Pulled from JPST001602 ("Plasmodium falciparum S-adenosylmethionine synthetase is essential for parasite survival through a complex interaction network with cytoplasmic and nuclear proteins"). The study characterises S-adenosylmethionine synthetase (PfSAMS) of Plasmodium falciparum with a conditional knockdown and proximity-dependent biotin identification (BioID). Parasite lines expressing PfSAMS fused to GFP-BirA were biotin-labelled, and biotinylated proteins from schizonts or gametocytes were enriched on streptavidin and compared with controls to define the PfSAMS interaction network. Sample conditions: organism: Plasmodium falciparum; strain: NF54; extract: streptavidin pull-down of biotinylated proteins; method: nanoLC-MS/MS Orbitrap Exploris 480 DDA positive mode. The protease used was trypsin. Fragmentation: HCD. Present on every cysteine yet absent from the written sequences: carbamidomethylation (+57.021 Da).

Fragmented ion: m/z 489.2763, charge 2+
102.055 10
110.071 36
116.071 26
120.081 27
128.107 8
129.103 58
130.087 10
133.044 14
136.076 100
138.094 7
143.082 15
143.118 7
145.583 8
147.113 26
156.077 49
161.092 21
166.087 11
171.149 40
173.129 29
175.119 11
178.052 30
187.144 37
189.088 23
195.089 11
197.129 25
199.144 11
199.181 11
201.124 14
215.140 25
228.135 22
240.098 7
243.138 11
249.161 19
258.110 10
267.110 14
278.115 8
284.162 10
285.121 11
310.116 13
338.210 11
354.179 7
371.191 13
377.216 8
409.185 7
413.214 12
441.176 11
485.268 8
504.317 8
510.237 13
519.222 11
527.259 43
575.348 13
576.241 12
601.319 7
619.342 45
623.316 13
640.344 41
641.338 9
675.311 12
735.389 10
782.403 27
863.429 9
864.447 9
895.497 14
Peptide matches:
* (pyro)-QLIINKEH: high
Mods: cyclisation to pyroglutamate on the N-terminus
Molecular formula: C44H72N12O13
Explained intensity: 24%
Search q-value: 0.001
Measured neutral mass: 976.538 Da
What each peak is:
y1 +H 156.08
y2 +E 285.12
y3 +K 413.21
y4 +N 527.26
y5 +I 640.34
y6++ +I 377.22
b3 +(pyro)-QLI 338.21
y2-H2O 267.11
y4-NH3 510.24
y5-NH3 623.32
a2 197.13
imm E 102.06
imm H 110.07